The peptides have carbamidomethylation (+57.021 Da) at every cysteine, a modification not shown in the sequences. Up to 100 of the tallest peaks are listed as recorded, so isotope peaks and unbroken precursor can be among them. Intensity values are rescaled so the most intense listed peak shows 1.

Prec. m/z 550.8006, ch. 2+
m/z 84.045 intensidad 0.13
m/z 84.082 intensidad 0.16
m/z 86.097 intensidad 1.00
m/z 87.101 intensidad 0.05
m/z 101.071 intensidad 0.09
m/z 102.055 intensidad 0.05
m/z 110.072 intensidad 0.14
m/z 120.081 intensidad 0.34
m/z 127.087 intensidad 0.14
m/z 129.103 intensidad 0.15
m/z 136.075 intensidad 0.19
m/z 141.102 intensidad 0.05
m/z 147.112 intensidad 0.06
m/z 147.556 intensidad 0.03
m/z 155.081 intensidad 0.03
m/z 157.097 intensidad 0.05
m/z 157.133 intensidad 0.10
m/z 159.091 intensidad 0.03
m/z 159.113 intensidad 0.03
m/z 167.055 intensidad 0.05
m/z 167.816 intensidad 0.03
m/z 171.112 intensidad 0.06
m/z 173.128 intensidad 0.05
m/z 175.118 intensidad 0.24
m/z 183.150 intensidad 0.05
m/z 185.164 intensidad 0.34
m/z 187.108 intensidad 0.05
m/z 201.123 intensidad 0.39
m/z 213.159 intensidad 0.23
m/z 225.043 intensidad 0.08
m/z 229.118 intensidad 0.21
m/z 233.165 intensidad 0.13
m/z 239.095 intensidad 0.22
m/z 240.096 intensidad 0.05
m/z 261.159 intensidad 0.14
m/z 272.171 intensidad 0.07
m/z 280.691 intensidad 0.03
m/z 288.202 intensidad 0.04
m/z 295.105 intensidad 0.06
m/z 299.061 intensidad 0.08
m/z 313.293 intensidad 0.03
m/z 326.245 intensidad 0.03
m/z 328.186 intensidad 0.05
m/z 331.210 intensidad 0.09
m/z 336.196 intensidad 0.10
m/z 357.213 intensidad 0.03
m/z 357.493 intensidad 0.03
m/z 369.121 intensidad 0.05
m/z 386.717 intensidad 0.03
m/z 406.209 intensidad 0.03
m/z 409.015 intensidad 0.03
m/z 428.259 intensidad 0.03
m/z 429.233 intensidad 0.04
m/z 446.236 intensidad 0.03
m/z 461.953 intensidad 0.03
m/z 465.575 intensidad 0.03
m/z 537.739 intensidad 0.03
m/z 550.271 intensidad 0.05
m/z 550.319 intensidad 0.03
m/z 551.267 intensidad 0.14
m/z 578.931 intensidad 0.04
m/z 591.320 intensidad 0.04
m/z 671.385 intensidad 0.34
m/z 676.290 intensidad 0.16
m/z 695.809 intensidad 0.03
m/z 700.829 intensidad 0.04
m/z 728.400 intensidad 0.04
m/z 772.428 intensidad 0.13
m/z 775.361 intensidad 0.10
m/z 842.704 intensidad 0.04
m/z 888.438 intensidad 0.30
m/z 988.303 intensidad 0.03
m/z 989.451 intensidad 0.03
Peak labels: 86.097 (immonium L/I); 87.101 (immonium L/I 13C); 175.118 (y1); 185.164 (a2); 213.159 (b2); 326.245 (b3); 328.186 (internal LVD); 331.210 (y3); 446.236 (y4); 676.290 (y6); 775.361 (y7); 888.438 (y8)
Candidates:
* LVLVDDDGVR	high, 99%
Modifications: none | Elemental formula: C47H81N13O17 | Share of listed intensity explained: 34% | Bonds covered: 6 of 9 | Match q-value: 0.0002

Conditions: This sample is of Pseudomonas aeruginosa BWHPSA046 origin. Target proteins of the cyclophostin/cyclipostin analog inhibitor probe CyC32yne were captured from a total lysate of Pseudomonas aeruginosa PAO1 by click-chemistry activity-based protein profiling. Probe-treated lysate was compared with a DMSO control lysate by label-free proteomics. Conditions of this sample: strain: PAO1; material: total cell lysate; extract: streptavidin enrichment of desthiobiotin-clicked proteins. Digestion was done with trypsin. Acquisition instrument: Q Exactive Plus. Fragment peaks have been charge-reduced to 1+ wherever their charge could be determined.